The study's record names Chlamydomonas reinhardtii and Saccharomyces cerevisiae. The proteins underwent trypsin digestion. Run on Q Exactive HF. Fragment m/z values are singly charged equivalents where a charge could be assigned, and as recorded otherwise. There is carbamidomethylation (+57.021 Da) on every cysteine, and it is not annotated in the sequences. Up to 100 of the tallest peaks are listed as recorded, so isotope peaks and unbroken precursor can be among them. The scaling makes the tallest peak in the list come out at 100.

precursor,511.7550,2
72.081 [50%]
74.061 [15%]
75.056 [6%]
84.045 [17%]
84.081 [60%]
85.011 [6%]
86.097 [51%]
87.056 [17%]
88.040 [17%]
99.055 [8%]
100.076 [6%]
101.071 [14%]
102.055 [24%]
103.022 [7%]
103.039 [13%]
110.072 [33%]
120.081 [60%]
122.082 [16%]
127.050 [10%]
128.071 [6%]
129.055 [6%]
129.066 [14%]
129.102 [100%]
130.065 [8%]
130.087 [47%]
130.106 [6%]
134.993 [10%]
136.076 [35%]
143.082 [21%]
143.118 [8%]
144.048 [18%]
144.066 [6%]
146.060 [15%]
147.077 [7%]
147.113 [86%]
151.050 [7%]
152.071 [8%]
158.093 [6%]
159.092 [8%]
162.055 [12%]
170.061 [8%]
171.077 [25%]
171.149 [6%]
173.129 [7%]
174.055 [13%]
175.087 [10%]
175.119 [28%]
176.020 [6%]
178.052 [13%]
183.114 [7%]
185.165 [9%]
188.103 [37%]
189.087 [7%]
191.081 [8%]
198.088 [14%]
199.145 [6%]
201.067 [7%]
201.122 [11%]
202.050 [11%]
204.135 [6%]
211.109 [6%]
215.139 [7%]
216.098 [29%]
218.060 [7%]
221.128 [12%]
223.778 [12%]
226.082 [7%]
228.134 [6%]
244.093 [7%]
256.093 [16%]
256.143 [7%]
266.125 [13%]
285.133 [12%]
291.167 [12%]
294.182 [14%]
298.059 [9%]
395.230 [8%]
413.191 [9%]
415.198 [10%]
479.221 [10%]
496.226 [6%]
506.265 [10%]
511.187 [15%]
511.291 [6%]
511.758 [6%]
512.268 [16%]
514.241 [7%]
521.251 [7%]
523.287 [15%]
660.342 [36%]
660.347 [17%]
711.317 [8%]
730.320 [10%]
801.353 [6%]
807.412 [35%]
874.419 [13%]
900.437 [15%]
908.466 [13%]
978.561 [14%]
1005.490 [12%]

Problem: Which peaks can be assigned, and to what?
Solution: {"129.102": "y1-H2O", "147.113": "y1", "120.081": "imm. F", "84.081": "imm. K-NH3", "130.087": "y1-NH3", "188.103": "a2", "807.412": "y6", "110.072": "imm. H", "216.098": "b2", "84.045": "imm. Q-NH3", "660.347": "y5", "87.056": "a1", "523.287": "y4", "74.061": "imm. T", "294.182": "y2", "101.071": "imm. Q", "198.088": "b2-H2O", "908.466": "y7", "506.265": "y4-NH3", "413.191": "FHQ internal", "711.317": "b6-H2O", "395.230": "y3", "514.241": "TFHQ internal", "130.106": "y1-H2O+i", "511.758": "prec²⁺"}

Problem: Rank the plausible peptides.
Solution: {"NTFHQTFK": "99%"}

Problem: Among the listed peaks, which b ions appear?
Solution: b2.

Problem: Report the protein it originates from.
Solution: Alpha-1,3/1,6-mannosyltransferase ALG2 (ALG2, P43636, Saccharomyces cerevisiae), residues 174 to 181.